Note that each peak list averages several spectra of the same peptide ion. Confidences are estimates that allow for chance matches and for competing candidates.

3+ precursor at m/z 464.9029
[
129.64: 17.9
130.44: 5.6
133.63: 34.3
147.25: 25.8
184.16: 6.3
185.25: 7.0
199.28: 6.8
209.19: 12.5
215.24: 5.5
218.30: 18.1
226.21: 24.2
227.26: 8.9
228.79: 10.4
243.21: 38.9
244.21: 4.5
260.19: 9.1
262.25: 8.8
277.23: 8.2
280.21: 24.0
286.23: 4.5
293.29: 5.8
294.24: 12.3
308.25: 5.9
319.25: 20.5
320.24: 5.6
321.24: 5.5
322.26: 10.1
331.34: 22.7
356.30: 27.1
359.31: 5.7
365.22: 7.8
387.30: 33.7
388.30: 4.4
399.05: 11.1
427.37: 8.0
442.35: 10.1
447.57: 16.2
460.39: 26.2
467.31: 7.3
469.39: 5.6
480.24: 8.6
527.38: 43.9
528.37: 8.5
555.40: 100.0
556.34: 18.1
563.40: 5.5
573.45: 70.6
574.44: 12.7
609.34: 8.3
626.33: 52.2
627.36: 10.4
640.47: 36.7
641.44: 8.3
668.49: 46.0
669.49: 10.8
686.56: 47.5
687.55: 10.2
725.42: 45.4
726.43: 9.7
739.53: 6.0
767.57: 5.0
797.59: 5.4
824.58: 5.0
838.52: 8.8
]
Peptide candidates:
1) RETPAIVC[Carbamidomethyl]FGDK (0.99)
Modified residues: carbamidomethylation on C8 | Explained intensity: 42% | Backbone bonds with an ion: 8 of 11 | Residues whose order the peaks leave open: R1-E2, P4-A5, C8-F9
Fragment annotation:
[
129.64: 17.9 = n/a
130.44: 5.6 = n/a
133.63: 34.3 = n/a
147.25: 25.8 = y1+
184.16: 6.3 = n/a
185.25: 7.0 = n/a
199.28: 6.8 = n/a
209.19: 12.5 = n/a
215.24: 5.5 = n/a
218.30: 18.1 = n/a
226.21: 24.2 = n/a
227.26: 8.9 = n/a
228.79: 10.4 = n/a
243.21: 38.9 = n/a
244.21: 4.5 = n/a
260.19: 9.1 = n/a
262.25: 8.8 = y2+
277.23: 8.2 = n/a
280.21: 24.0 = n/a
286.23: 4.5 = b2+
293.29: 5.8 = n/a
294.24: 12.3 = n/a
308.25: 5.9 = n/a
319.25: 20.5 = y3+
320.24: 5.6 = n/a
321.24: 5.5 = n/a
322.26: 10.1 = n/a
331.34: 22.7 = n/a
356.30: 27.1 = n/a
359.31: 5.7 = a3+
365.22: 7.8 = n/a
387.30: 33.7 = b3+
388.30: 4.4 = b3+ isotope
399.05: 11.1 = n/a
427.37: 8.0 = n/a
442.35: 10.1 = n/a
447.57: 16.2 = n/a
460.39: 26.2 = n/a
467.31: 7.3 = b4-NH3+
469.39: 5.6 = n/a
480.24: 8.6 = n/a
527.38: 43.9 = a5+
528.37: 8.5 = n/a
555.40: 100.0 = b5+
556.34: 18.1 = b5+ isotope
563.40: 5.5 = n/a
573.45: 70.6 = n/a
574.44: 12.7 = n/a
609.34: 8.3 = y5-NH3+
626.33: 52.2 = y5+
627.36: 10.4 = y5+ isotope
640.47: 36.7 = n/a
641.44: 8.3 = n/a
668.49: 46.0 = b6+
669.49: 10.8 = b6+ isotope
686.56: 47.5 = n/a
687.55: 10.2 = n/a
725.42: 45.4 = y6+
726.43: 9.7 = y6+ isotope
739.53: 6.0 = n/a
767.57: 5.0 = b7+
797.59: 5.4 = n/a
824.58: 5.0 = n/a
838.52: 8.8 = y7+
]

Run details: Sampled organism(s): Zea mays. Fragmented by HCD. Expect fragment mass errors of up to 0.5 m/z.